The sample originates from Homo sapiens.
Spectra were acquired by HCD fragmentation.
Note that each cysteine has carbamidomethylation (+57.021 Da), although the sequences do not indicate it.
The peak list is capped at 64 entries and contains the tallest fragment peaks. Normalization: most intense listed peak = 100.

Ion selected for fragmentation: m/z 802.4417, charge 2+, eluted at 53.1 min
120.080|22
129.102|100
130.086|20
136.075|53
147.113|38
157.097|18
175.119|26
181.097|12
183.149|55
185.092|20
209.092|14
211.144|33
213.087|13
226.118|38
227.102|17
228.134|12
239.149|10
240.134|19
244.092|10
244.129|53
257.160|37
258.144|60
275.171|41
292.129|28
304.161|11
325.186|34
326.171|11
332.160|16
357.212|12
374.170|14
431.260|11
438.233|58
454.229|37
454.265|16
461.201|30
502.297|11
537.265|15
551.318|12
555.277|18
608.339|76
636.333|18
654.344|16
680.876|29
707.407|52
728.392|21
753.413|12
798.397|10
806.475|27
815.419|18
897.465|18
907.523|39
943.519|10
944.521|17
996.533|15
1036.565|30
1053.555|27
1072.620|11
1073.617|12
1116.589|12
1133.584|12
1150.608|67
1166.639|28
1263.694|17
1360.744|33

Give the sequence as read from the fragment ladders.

Precursor neutral mass is 1602.869 Da (m/z 802.4417, charge state 2+).

With water plus a proton (19.018) as the starting point, the y ladder from the C-terminus reads:
y1 147.113: +128.095 = K
y2 275.171: +128.058 = Q
y3 438.233: +163.062 = Y
y4 551.318: +113.085 = L/I
y5 608.339: +57.021 = G
y6 707.407: +99.068 = V
y7 806.475: +99.068 = V
y8 907.523: +101.048 = T
y9 1036.565: +129.042 = E
y10 1150.608: +114.043 = N
y11 1263.694: +113.086 = L/I
y12 1360.744: +97.050 = P
From the final y ion to the whole peptide (MH+): 243.13 = a mass that would fit D + K, or R + S

b ions in order from the N-terminus, measured from a proton (1.007):
b2 244.129: +243.122 = a mass that would fit D + K, or R + S
b4 454.265: +210.136 = a mass that would fit L/I + P
b? 798.397: +344.132 = a gap, left open
b? 897.465: +99.068 = V
b? 996.533: +99.068 = V
b? 1053.555: +57.022 = G
b? 1166.639: +113.084 = L/I
What remains between the final b ion and the whole peptide (MH+, less water)? 419.23 = a gap, left open

Result: [gap 243.122]PLNETVVGLYQK, incomplete where a mass is shown. Mass does not tell L from I, so L stands for either.

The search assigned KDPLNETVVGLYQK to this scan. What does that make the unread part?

KD accounts for the 243.122 gap (calc. 243.122).
Whole peptide: calculated 1602.862 Da, measured 1602.869.

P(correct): 0.99
Annotated peaks:
129.102 y1-H2O
608.339 y5
1150.608 y10
258.144 y2-NH3
438.233 y3
183.149 internal PL-CO
136.075 imm. Y
244.129 b2
707.407 y6
275.171 y2
907.523 y8
147.113 y1
226.118 b2-H2O
454.229 internal PLNE
257.160 y2-H2O
325.186 internal PLN
1360.744 y12
211.144 internal PL
1036.565 y9
680.876 y12^2
292.129 internal YQ
1166.639 b11
1053.555 b10
806.475 y7
185.092 internal DP-CO
130.086 y1-NH3
897.465 b8
555.277 internal PLNET
157.097 internal VG
227.102 b2-NH3
1263.694 y11
454.265 b4
654.344 internal PLNETV
996.533 b9
213.087 internal DP
1133.584 y10-NH3
357.212 internal TVVG
228.134 internal LN
551.318 y4
326.171 internal DPL
244.092 internal NE
798.397 b7